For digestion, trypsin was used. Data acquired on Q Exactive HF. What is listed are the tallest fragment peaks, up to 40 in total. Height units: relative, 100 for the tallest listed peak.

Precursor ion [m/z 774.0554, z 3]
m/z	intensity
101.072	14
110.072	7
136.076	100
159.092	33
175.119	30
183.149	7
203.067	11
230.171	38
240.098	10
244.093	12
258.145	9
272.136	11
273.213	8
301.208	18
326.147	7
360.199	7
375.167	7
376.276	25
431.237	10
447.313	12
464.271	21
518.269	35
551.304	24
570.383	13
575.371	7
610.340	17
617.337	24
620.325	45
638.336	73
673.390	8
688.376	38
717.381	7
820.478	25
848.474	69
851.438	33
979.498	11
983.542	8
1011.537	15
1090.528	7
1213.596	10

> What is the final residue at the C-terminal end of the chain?
It is arginine (R).

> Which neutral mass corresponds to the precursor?
That works out to 2319.144 Da: (m/z − 1.00728) × 3.

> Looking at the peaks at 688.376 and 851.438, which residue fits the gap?
Subtraction gives 163.062, which matches the residue mass of tyrosine (Y) (163.063).

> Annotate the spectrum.
mz,ion
101.072,imm Q
136.076,imm Y
175.119,y1
203.067,int. SD
230.171,intact tag
244.093,int. DQ
258.145,int. AVS
272.136,y2-NH3
273.213,a1
301.208,b1
360.199,y3
431.237,y4
464.271,b2
518.269,y5
551.304,b3
610.340,a4
617.337,y6
620.325,b4-H2O
638.336,b4
688.376,y7
717.381,b5-H2O
820.478,a6
848.474,b6
851.438,y8
979.498,y9
983.542,a7
1011.537,b7
1090.528,y10-NH3
1213.596,b9

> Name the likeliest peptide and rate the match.
(tmt)-AYSSPLYSDQQYAVSAANR
Estimated confidence: 99%
Other contenders: -

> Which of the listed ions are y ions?
y1, y3, y4, y5, y6, y7, y8 and y9.

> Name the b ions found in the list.
b1, b2, b3, b4, b6, b7 and b9.